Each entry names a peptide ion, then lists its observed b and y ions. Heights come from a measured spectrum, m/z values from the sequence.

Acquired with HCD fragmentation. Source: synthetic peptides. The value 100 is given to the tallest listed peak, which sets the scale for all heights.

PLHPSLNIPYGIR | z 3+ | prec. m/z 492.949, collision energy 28
175.119 2 y(1)
211.144 1 b(2)
266.648 1 b(5)^2+
288.203 1 y(2)
303.174 50 y(5)^2+
323.190 2 b(6)^2+
345.224 9 y(3)
348.203 7 b(3)
359.716 2 y(6)^2+
380.211 27 b(7)^2+
436.753 4 b(8)^2+
485.279 1 b(9)^2+
508.288 17 y(4)
532.288 2 b(5)
565.322 1 y(10)^2+
605.341 100 y(5)
645.372 6 b(6)
718.425 2 y(6)
759.415 52 b(7)
832.468 1 y(7)
872.499 12 b(8)

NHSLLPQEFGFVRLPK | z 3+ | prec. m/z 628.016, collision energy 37
147.113 58 y(1)
244.166 51 y(2)
252.109 61 b(2)
339.141 30 b(3)
452.225 36 b(4)
482.292 11 y(8)^2+
513.351 8 y(4)
565.309 100 b(5)
612.419 17 y(5)
659.369 29 y(11)^2+
715.911 11 y(12)^2+
759.488 17 y(6)
790.421 10 b(7)
816.509 79 y(7)
963.577 38 y(8)
1092.620 23 y(9)
1317.731 12 y(11)

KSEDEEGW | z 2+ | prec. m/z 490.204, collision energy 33
205.097 100 y(1)
216.134 5 b(2)
262.119 61 y(2)
345.177 10 b(3)
460.204 17 b(4)
589.246 14 b(5)
718.289 26 b(6)
775.310 38 b(7)

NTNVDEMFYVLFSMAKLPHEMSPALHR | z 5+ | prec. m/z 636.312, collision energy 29
175.119 13 y(1)
216.098 46 b(2)
297.180 6 y(5)^2+
312.178 7 y(2)
330.141 8 b(3)
425.262 7 y(3)
429.209 17 b(4)
496.270 6 y(13)^3+
539.950 14 y(14)^3+
544.236 8 b(5)
568.961 37 y(15)^3+
587.793 23 y(10)^2+
593.352 22 y(5)
617.983 78 y(16)^3+
644.335 20 y(11)^2+
655.678 84 y(17)^3+
673.279 20 b(6)
680.384 17 y(6)
688.701 73 y(18)^3+
708.382 19 y(12)^2+
743.055 100 y(19)^3+
743.901 27 y(13)^2+
792.078 70 y(20)^3+
804.319 27 b(7)
809.421 15 y(14)^2+
811.424 20 y(7)
835.758 19 y(21)^3+
852.937 62 y(15)^2+
878.773 8 y(22)^3+
917.115 27 y(23)^3+
926.471 52 y(16)^2+
940.467 12 y(8)
951.388 15 b(8)
983.013 23 y(17)^2+
1032.548 14 y(18)^2+
1174.579 11 y(10)
1213.519 7 b(10)

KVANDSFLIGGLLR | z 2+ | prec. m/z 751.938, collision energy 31
175.119 14 y(1)
228.171 16 b(2)
288.203 2 y(2)
299.208 9 b(3)
401.287 1 y(3)
413.251 1 b(4)
458.309 5 y(4)
515.330 45 y(5)
528.278 17 b(5)
615.310 4 b(6)
628.414 25 y(6)
687.891 1 y(13)^2+
741.498 22 y(7)
762.378 6 b(7)
875.462 8 b(8)
888.567 24 y(8)
975.599 49 y(9)
988.546 8 b(9)
1090.625 27 y(10)
1102.589 3 b(11)
1204.668 33 y(11)
1215.673 3 b(12)
1275.706 100 y(12)
1328.757 2 b(13)
1374.774 27 y(13)

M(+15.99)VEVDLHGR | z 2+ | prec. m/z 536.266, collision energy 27
175.119 2 y(1)
232.140 16 y(2)
241.645 1 y(4)^2+
247.111 44 b(2)
299.159 1 y(5)^2+
348.693 3 y(6)^2+
369.199 17 y(3)
376.154 29 b(3)
413.214 8 y(7)^2+
462.749 3 y(8)^2+
475.222 6 b(4)
482.283 17 y(4)
590.249 7 b(5)
597.310 38 y(5)
696.379 45 y(6)
703.333 2 b(6)
825.421 100 y(7)
840.392 5 b(7)
897.413 1 b(8)
924.490 10 y(8)

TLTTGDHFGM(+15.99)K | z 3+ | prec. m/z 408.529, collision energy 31
147.113 93 y(1)
215.139 100 b(2)
294.148 19 y(2)
318.152 29 y(5)^2+
351.170 58 y(3)
363.674 8 b(7)^2+
375.666 12 y(6)^2+
404.176 50 y(7)^2+
454.700 98 y(8)^2+
498.238 49 y(4)
505.224 57 y(9)^2+
635.297 45 y(5)
726.342 13 b(7)
750.324 10 y(6)
807.345 96 y(7)
908.393 29 y(8)

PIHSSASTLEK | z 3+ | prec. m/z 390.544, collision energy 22
147.113 34 y(1)
174.605 8 b(3)^2+
218.121 21 b(4)^2+
245.647 6 y(4)^2+
261.637 58 b(5)^2+
276.155 16 y(2)
289.163 21 y(5)^2+
297.156 31 b(6)^2+
340.672 21 b(7)^2+
348.203 29 b(3)
368.198 11 y(7)^2+
389.239 37 y(3)
411.714 9 y(8)^2+
435.235 9 b(4)
480.243 9 y(9)^2+
490.287 48 y(4)
522.267 18 b(5)
536.785 24 y(10)^2+
577.319 100 y(5)
593.304 18 b(6)
648.356 60 y(6)
680.336 8 b(7)
735.388 20 y(7)
781.384 15 b(8)
822.420 7 y(8)
894.468 8 b(9)

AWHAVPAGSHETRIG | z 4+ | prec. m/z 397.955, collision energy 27
189.123 2 y(2)
283.148 5 b(5)^2+
342.177 62 y(10)^3+
356.690 16 y(6)^2+
395.183 27 b(3)
400.206 5 y(7)^2+
428.717 27 y(8)^2+
444.565 7 y(13)^3+
464.236 56 y(9)^2+
466.220 25 b(4)
506.592 6 y(14)^3+
512.762 100 y(10)^2+
562.296 3 y(11)^2+
565.288 11 b(5)
575.315 20 y(5)
597.815 3 y(12)^2+
712.374 8 y(6)
799.406 4 y(7)
856.427 12 y(8)
927.464 8 y(9)

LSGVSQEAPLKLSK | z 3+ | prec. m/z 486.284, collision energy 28
147.113 6 y(1)
201.123 29 b(2)
234.145 9 y(2)
258.145 4 b(3)
343.234 7 y(6)^2+
347.229 6 y(3)
357.213 3 b(4)
378.753 5 y(7)^2+
443.274 1 y(8)^2+
444.245 1 b(5)
475.324 3 y(4)
507.303 5 y(9)^2+
550.819 54 y(10)^2+
555.811 1 b(11)^2+
572.304 3 b(6)
588.408 2 y(5)
600.353 7 y(11)^2+
628.864 74 y(12)^2+
672.380 100 y(13)^2+
685.461 27 y(6)
701.346 3 b(7)
756.498 12 y(7)
885.540 11 y(8)
1013.599 2 y(9)
1100.631 5 y(10)
1110.615 2 b(11)

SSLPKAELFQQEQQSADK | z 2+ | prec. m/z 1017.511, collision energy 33
147.113 7 y(1)
175.071 4 b(2)
262.140 16 y(2)
333.177 13 y(3)
420.209 30 y(4)
531.247 12 y(9)^2+
548.267 16 y(5)
584.340 21 b(6)
676.326 16 y(6)
713.383 17 b(7)
805.369 23 y(7)
825.410 5 y(14)^2+
826.467 6 b(8)
873.936 100 y(15)^2+
930.479 12 y(16)^2+
933.427 20 y(8)
944.458 4 b(17)^2+
973.535 6 b(9)
1061.486 15 y(9)
1208.554 32 y(10)
1321.638 18 y(11)
1450.681 18 y(12)
1521.718 18 y(13)
1649.813 5 y(14)

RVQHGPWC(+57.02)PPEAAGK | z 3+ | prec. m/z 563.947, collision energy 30
147.113 12 y(1)
204.134 14 y(2)
261.151 8 b(4)^2+
275.171 6 y(3)
286.656 2 y(6)^2+
289.662 19 b(5)^2+
335.182 23 y(7)^2+
338.188 8 b(6)^2+
346.208 8 y(4)
384.235 10 b(3)
415.197 2 y(8)^2+
431.228 19 b(7)^2+
475.251 2 y(5)
511.243 44 b(8)^2+
521.294 27 b(4)
556.763 7 y(10)^2+
559.769 2 b(9)^2+
572.304 21 y(6)
578.316 33 b(5)
585.274 4 y(11)^2+
653.803 2 y(12)^2+
669.357 100 y(7)
672.817 11 b(11)^2+
708.336 12 b(12)^2+
743.854 2 b(13)^2+
772.365 2 b(14)^2+
829.387 22 y(8)
861.448 10 b(7)
1015.467 7 y(9)
1021.478 10 b(8)
1112.519 2 y(10)